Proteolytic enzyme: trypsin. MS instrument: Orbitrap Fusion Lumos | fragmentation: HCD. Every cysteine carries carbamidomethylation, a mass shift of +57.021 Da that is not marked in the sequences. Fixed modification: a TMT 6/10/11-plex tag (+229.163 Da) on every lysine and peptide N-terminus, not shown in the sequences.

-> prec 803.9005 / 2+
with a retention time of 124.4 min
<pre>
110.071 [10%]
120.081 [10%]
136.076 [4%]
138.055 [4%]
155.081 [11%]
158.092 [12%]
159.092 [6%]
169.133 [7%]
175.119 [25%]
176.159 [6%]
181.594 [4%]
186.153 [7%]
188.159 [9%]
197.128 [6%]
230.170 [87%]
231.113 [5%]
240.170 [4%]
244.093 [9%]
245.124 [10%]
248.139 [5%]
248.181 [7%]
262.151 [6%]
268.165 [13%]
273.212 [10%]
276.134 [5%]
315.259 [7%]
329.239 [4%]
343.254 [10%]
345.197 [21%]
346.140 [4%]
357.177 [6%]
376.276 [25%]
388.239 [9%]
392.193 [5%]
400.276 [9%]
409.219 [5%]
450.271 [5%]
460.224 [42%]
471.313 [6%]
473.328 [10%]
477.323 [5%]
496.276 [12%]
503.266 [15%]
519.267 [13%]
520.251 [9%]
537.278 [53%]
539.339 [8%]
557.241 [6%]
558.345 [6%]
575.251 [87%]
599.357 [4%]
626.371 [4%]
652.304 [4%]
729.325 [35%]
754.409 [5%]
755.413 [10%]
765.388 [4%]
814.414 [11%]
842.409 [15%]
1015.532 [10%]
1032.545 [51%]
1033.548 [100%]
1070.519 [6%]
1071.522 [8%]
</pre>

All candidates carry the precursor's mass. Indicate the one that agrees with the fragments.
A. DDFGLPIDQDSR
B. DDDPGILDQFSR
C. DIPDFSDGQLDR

Option: B; peptide: DDDPGILDQFSR. Ion types: b and y; matched: 4 for A, 13 for B and 3 for C.

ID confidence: 99%
What each peak is: 175.12 (y1); 262.15 (y2); 409.22 (y3); 537.28 (y4); 652.30 (y5); 765.39 (y6); 1032.55 (y9); 345.20 (b1); 460.22 (b2); 575.25 (b3); 729.33 (b5); 842.41 (b6); 1070.52 (b8); 158.09 (y1-NH3); 245.12 (y2-NH3); 392.19 (y3-NH3); 519.27 (y4-H2O); 520.25 (y4-NH3); 557.24 (b3-H2O); 814.41 (a6); 155.08 (int. PG); 244.09 (int. DQ); 248.14 (int. QF-CO); 268.17 (int. PGI); 276.13 (int. QF); 357.18 (int. LDQ); 496.28 (int. PGILD); 120.08 (F immonium); 230.17 (tag ion); 1071.52 (b8 isotope)